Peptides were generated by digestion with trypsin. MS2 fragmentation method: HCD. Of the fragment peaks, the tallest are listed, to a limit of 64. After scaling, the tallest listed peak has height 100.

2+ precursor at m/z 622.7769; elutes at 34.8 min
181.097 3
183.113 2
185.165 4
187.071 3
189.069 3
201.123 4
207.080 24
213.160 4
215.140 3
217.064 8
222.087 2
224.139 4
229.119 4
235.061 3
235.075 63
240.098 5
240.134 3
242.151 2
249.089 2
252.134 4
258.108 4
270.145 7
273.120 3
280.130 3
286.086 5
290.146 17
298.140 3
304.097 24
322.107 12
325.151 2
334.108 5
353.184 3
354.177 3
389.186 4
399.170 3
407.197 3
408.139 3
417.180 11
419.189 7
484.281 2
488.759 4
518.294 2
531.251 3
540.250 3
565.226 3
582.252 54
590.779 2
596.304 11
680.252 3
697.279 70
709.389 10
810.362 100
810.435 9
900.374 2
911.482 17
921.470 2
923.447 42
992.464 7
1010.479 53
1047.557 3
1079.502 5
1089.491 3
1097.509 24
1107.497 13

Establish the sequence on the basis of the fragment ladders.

The precursor is at m/z 622.7769, its charge is 2+, and its neutral mass is 1243.539 Da.

y-ion series, C-terminus onward, starting at 19.018 (water plus a proton):
y2 290.146: +271.128 = a gap that fits D + R (order open)
y3 419.189: +129.043 = E
y4 582.252: +163.063 = Y
y5 697.279: +115.027 = D
y6 810.362: +113.083 = L/I
y7 923.447: +113.085 = L/I
y8 1010.479: +87.032 = S
y9 1097.509: +87.030 = S
Spacing between the final y ion and MH+: 147.04 = M(+15.99)

b ladder as read from the N-terminus, with a proton (1.007) as the base:
b2 235.075: +234.068 = a gap that fits C + M, or M(+15.99) + S (order open)
b3 322.107: +87.032 = S

So far the sequence reads M[+15.9949]SSLLDYE[271.128], with masses in place of the unread parts. Mass does not tell L from I, so L stands for either.

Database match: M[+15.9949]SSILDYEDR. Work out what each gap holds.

Gap 271.128 -> DR (271.128)
Its calculated mass is 1243.539 Da, and the precursor gives 1243.539.

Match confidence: very high, 99%
Peaks accounted for:
SI-H2O internal	183.113
SI internal	201.123
a2	207.080
b2-H2O	217.064
LD internal	229.119
b2	235.075
b3-CH4SO	258.108
y2-NH3	273.120
y2	290.146
b3-H2O	304.097
b3	322.107
DYE internal	408.139
b4-H2O	417.180
y3	419.189
y9-H2O^2+	540.250
y4-NH3	565.226
y4	582.252
parent-CH4SO^2+	590.779
y5-NH3	680.252
y5	697.279
y6	810.362
y7	923.447
y8-H2O	992.464
y8	1010.479
y9-H2O	1079.502
y9	1097.509